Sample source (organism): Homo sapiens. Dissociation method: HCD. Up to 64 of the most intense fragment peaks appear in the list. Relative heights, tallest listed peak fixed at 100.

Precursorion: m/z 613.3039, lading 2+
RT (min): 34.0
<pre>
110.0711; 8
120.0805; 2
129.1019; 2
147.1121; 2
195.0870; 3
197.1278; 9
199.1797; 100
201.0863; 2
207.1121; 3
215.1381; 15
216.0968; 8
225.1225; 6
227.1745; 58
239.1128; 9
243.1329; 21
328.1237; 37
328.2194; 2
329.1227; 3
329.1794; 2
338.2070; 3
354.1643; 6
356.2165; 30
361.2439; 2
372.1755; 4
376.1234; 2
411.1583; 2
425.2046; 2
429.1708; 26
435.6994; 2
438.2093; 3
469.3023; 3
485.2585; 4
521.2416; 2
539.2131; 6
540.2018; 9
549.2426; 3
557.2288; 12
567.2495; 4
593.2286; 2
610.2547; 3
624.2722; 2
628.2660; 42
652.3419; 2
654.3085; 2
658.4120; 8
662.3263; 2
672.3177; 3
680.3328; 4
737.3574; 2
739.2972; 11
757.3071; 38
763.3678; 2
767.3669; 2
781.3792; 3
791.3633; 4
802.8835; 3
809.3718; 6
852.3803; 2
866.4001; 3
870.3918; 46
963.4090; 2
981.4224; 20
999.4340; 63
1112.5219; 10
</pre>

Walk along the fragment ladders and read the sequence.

With m/z 613.3039 and charge 2+, the precursor has a neutral mass of 1224.593 Da.

Start at 19.018 (water plus a proton) and follow the y series from the C-terminus:
y? 328.1237: +309.1059 = an unassigned stretch
y? 429.1708: +101.0471 = T
y? 557.2288: +128.0580 = Q
y? 628.2660: +71.0372 = A
y? 757.3071: +129.0411 = E
y? 870.3918: +113.0847 = L/I
y? 999.4340: +129.0422 = E
y? 1112.5219: +113.0879 = L/I
Delta mass, final y ion to intact peptide (MH+): 113.08 = L/I

Here is the b series, read from the N-terminus and starting from a proton (1.007):
b2 227.1745: +226.1672 = a mass that would fit L/I + L/I
b3 356.2165: +129.0420 = E
b4 469.3023: +113.0858 = L/I

Sequence with mass gaps: LLELEAQT[309.1059 Da]. L is written for L/I.

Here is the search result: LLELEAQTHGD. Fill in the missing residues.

HGD weighs 309.107, for the gap of 309.1059.
Whole peptide: calculated 1224.599 Da, measured 1224.593.

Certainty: confident
Labelled peaks: y3+ +HGD (328.12), y4+ +T (429.17), y5+ +Q (557.23), y6+ +A (628.27), y7+ +E (757.31), y8+ +L (870.39), y8++ (435.70), y9+ +E (999.43), y10+ +L (1112.52), b2+ +LL (227.17), b3+ +E (356.22), b4+ +L (469.30), y4-H2O+ (411.16), y5-H2O+ (539.21), y5-NH3+ (540.20), y6-H2O+ (610.25), y7-H2O+ (739.30), y8-H2O+ (852.38), y9-H2O+ (981.42), b3-H2O+ (338.21), a2+ (199.18), a3+ (328.22), int(HG) (195.09), int(EA) (201.09), int(LE-CO) (215.14), int(LE-H2O) (225.12), int(TH) (239.11), int(LE) (243.13), int(ELE-H2O) (354.16), int(ELE) (372.18), int(AQTH) (438.21), int(LELE) (485.26), Imm-H (110.07)